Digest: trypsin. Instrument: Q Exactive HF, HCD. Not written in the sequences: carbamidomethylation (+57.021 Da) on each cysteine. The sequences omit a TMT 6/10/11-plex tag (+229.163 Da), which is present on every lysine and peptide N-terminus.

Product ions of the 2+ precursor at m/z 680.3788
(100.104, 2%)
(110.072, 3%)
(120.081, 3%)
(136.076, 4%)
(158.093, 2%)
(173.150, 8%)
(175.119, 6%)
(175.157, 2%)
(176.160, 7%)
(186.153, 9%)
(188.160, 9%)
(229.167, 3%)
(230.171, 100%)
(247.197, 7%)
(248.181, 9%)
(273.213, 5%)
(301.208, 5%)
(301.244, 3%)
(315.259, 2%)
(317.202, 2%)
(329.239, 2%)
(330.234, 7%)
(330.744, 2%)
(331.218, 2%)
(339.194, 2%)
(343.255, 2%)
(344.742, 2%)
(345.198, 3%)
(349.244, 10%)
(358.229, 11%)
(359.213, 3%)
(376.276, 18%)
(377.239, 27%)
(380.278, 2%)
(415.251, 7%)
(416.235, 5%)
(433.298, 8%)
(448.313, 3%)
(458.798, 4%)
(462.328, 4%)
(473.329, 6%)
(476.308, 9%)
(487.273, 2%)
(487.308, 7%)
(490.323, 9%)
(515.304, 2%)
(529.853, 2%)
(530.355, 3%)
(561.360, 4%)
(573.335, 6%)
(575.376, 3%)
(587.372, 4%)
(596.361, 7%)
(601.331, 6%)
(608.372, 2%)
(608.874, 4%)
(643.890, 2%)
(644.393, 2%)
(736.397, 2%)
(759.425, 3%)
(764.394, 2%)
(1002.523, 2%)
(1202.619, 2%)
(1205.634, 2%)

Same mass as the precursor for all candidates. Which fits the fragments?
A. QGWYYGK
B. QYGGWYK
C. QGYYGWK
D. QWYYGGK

A; QGWYYGK. For the b and y ions, the match counts are 9 for A, 3 for B, 4 for C and 5 for D.

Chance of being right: 99%
Peak identities: 136.076 (Imm-Y) | 230.171 (cleaved tag) | 330.234 (a1) | 358.229 (b1) | 376.276 (y1) | 415.251 (b2) | 433.298 (y2) | 573.335 (a3) | 596.361 (y3) | 601.331 (b3) | 736.397 (a4) | 759.425 (y4) | 764.394 (b4) | 1002.523 (y6)